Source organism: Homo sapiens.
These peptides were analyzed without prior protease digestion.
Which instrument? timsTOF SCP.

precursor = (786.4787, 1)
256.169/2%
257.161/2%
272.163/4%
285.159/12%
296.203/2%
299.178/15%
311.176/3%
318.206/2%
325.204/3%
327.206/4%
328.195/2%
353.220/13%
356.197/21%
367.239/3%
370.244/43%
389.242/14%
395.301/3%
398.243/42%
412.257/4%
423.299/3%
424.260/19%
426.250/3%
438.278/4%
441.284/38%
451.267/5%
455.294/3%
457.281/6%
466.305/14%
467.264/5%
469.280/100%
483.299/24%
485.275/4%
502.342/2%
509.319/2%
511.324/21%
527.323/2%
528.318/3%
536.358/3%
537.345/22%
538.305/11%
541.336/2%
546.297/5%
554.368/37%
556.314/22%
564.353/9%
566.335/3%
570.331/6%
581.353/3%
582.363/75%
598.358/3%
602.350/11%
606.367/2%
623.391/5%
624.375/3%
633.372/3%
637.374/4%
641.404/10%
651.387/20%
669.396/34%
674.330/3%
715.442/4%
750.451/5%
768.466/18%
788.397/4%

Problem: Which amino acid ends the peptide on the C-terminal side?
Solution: It is valine (V).

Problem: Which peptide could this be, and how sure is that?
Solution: ALGGVALSV
Probability: 0.95

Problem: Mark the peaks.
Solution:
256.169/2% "?"
257.161/2% "?"
272.163/4% "int ALS"
285.159/12% "int GGVA"
296.203/2% "?"
299.178/15% "b_4+"
311.176/3% "?"
318.206/2% "y_3+"
325.204/3% "?"
327.206/4% "int LGGV"
328.195/2% "?"
353.220/13% "?"
356.197/21% "?"
367.239/3% "?"
370.244/43% "a_5+"
389.242/14% "y_4+"
395.301/3% "?"
398.243/42% "b_5+"
412.257/4% "?"
423.299/3% "?"
424.260/19% "?"
426.250/3% "?"
438.278/4% "?"
441.284/38% "a_6+"
451.267/5% "b_6-H2O+"
455.294/3% "?"
457.281/6% "?"
466.305/14% "?"
467.264/5% "?"
469.280/100% "b_6+"
483.299/24% "?"
485.275/4% "?"
502.342/2% "?"
509.319/2% "?"
511.324/21% "?"
527.323/2% "y_6-H2O+"
528.318/3% "?"
536.358/3% "?"
537.345/22% "?"
538.305/11% "?"
541.336/2% "?"
546.297/5% "?"
554.368/37% "a_7+"
556.314/22% "?"
564.353/9% "b_7-H2O+"
566.335/3% "?"
570.331/6% "?"
581.353/3% "?"
582.363/75% "b_7+"
598.358/3% "?"
602.350/11% "y_7+"
606.367/2% "?"
623.391/5% "?"
624.375/3% "?"
633.372/3% "?"
637.374/4% "?"
641.404/10% "a_8+"
651.387/20% "b_8-H2O+"
669.396/34% "b_8+"
674.330/3% "?"
715.442/4% "y_8+"
750.451/5% "?"
768.466/18% "parent-H2O+"
788.397/4% "?"

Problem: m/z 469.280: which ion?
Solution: The signal at m/z 469.280 is annotated b_6+: the first 6 residues (ALGGVA), charge 1+.